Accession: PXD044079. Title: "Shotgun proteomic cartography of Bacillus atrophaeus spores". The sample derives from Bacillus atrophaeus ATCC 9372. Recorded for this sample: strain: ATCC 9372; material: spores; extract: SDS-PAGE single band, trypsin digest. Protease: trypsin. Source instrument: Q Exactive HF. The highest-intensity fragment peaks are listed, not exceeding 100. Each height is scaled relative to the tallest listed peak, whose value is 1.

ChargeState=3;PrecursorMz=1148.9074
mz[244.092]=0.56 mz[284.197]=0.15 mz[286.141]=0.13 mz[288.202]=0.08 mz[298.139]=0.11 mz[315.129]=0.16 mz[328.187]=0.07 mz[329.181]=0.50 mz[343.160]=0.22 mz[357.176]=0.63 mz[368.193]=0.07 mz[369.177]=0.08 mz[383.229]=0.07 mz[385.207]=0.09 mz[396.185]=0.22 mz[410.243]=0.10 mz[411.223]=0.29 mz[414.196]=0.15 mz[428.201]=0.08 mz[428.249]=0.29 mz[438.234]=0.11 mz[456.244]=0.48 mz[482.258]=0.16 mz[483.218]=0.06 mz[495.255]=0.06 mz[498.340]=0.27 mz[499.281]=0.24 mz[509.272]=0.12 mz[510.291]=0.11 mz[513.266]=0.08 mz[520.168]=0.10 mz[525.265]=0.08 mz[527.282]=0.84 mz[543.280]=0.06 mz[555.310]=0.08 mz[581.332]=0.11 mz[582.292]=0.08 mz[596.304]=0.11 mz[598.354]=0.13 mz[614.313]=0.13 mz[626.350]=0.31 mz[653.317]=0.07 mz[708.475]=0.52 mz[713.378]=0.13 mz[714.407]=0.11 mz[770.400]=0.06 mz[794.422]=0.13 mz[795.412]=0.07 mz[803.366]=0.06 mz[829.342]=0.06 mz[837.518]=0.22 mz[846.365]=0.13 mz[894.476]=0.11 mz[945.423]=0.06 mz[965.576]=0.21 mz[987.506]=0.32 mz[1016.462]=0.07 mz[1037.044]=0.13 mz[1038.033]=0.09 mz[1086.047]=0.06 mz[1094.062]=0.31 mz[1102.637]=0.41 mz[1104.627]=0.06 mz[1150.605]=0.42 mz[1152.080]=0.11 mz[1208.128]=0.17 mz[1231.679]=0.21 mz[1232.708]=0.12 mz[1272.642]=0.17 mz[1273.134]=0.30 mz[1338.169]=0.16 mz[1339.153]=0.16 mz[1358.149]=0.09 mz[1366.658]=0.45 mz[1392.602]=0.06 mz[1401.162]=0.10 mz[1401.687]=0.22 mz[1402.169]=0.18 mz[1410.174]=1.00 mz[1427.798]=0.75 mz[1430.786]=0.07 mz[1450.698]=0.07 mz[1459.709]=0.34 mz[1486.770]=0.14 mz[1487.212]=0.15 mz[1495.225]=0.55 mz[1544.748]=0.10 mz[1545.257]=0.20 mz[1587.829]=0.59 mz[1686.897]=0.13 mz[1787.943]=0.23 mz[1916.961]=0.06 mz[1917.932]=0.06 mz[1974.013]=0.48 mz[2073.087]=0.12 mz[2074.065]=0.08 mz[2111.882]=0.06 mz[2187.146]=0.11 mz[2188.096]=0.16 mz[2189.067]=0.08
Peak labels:
y2 +LR 288.202
y4 +PI 498.340
y6 +PL 708.475
y7 +E 837.518
y8 +Q 965.576
y9 +H 1102.637
y10 +E 1231.679
y12 +PV 1427.798
y12++ 714.407
y13 +C(cam) 1587.829
y13++ 794.422
y14 +V 1686.897
y15 +T 1787.943
y15++ 894.476
y17 +GE 1974.013
y17++ 987.506
y18 +V 2073.087
y18++ 1037.044
y19++ +N 1094.062
y20++ +I 1150.605
y21++ +D 1208.128
y22++ +E 1272.642
y23++ +M 1338.169
y24++ +G 1366.658
y25++ +S 1410.174
y26++ +V 1459.709
y27++ +A 1495.225
b3 +AGD 244.092
b4 +L 357.176
b5 +V 456.244
b6 +A 527.282
b7 +V 626.350
b8 +S 713.378
b9 +G 770.400
y24-NH3++ 1358.149
y25-NH3++ 1401.687
y26-H2O++ 1450.698
b5-H2O 438.234
b6-H2O 509.272
a4 329.181
a5 428.249
a7 598.354
LVA internal 284.197
GDL internal 286.141
DLV internal 328.187
DIN internal 343.160
GDLV internal 385.207
y22++ iso1 1273.134
Matches:
1) AGDLVAVSGMEDINVGETVC(cam)PVEHQEPLPILR, probability 99%
Modified residues: carbamidomethylation on C20 | Elemental formula: C148H242N40O50S2 | Share of listed intensity explained: 72% | Bond coverage: 24 of 31 | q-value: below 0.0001 | Organism: Bacillus atrophaeus | Measured neutral mass: 3443.700 Da | Stretches of unproven order: A1-D3, G16-E17, P21-V22, P27-L28, P29-I30, L31-R32